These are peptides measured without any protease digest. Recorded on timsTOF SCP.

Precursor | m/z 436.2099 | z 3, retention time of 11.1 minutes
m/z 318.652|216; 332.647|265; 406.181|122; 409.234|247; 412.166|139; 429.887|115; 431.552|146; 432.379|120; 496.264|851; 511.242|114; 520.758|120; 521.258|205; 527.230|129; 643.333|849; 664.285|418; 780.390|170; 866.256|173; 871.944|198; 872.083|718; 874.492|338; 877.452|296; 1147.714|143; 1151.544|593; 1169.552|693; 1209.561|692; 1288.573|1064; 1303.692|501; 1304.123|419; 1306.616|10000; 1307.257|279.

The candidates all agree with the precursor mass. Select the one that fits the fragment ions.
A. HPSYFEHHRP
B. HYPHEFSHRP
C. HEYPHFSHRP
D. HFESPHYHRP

C, peptide HEYPHFSHRP.

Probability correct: 99%
Fragment ions:
ion	m/z
b5++	332.647
b6++	406.181
y3	409.234
b3-H2O	412.166
y4	496.264
y8++	520.758
b4	527.230
y5	643.333
b5	664.285
y6	780.390
y7	877.452
y9-H2O	1151.544
y9	1169.552
precursor	1306.616